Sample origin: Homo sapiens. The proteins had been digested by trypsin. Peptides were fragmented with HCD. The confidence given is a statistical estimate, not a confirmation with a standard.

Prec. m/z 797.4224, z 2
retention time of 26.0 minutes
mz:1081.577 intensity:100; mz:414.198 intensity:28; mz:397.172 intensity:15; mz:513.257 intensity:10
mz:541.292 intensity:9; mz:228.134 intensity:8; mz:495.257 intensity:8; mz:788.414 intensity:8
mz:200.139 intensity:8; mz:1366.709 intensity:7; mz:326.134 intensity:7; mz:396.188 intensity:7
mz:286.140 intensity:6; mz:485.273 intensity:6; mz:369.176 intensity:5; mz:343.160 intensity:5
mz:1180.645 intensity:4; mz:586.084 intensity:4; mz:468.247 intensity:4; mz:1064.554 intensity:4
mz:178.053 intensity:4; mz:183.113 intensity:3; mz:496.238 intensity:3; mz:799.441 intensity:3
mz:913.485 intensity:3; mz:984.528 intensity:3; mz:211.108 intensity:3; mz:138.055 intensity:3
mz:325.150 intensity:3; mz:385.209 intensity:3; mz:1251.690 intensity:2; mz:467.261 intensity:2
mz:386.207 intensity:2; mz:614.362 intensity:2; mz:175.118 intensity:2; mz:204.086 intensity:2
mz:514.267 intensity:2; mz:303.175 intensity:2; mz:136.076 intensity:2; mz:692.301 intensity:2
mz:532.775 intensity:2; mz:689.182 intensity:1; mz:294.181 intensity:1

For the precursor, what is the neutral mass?
1592.830 Da. Working: subtract the proton mass 1.00728 from the m/z, then multiply by 2.

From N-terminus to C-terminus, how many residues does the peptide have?
15 amino acid residues.

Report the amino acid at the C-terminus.
Arginine (R)

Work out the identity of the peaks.
175.118 is y1 | 303.175 is y2 | 614.362 is y5 | 799.441 is y7 | 913.485 is y8 | 984.528 is y9 | 1081.577 is y10 | 541.292 is y10²⁺ | 1180.645 is y11 | 1251.690 is y12 | 1366.709 is y13 | 228.134 is b2 | 343.160 is b3 | 414.198 is b4 | 1064.554 is y10-NH3 | 532.775 is y10-NH3²⁺ | 211.108 is b2-NH3 | 325.150 is b3-H2O | 326.134 is b3-NH3 | 396.188 is b4-H2O | 397.172 is b4-NH3 | 495.257 is b5-H2O | 496.238 is b5-NH3 | 200.139 is a2 | 386.207 is a4 | 788.414 is parent-H2O²⁺ | 286.140 is internal VDA | 385.209 is internal VDAV

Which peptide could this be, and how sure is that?
1. QVDAVPANGQTPIQR | almost certain

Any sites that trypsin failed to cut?
Missed sites: 0.

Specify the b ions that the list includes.
b2, b3 and b4.